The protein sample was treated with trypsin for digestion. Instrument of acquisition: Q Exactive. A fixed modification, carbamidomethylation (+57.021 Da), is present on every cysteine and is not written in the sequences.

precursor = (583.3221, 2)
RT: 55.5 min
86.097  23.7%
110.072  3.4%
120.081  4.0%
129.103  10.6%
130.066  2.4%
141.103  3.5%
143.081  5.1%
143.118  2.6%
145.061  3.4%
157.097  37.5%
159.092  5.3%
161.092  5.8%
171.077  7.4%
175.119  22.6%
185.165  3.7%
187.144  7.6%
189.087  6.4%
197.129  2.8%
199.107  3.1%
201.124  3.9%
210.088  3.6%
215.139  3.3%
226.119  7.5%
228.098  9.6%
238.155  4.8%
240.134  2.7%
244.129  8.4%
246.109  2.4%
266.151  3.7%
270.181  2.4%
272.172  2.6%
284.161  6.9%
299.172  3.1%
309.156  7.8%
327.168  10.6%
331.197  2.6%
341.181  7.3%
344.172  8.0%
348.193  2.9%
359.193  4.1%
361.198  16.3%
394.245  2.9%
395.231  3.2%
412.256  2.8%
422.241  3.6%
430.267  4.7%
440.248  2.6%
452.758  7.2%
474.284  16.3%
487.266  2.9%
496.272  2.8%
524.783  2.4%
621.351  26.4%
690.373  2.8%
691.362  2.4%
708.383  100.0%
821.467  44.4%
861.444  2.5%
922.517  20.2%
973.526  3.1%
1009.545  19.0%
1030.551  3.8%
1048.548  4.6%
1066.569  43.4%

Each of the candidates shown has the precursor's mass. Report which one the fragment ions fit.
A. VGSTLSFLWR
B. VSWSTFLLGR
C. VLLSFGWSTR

Answer A: VGSTLSFLWR. b and y ions that find a matching peak: 11 for A, 2 for B and 2 for C.

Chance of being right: 99%
Assigned peaks:
y5 708.383
y6 821.467
y9 1066.569
b2 157.097
y4 621.351
immonium L/I 86.097
y1 175.119
y7 922.517
y8 1009.545
y3 474.284
y2 361.198
b4-18 327.168
a2 129.103
int(GST-18) 228.098
b3 244.129
y2-17 344.172
int(TL-28) 187.144
b3-18 226.119
int(ST-18) 171.077
y7-18^2+ 452.758
int(ST) 189.087
int(ST-28) 161.092
immonium W 159.092
int(GSTL) 359.193
immonium F 120.081
int(LS) 201.124
int(GS) 145.061
int(TL) 215.139
int(LSF) 348.193
int(TL-18) 197.129
y5-18 690.373
y8-18^2+ 496.272
b5-18 440.248
y9-18^2+ 524.783
y5-17 691.362
int(GST) 246.109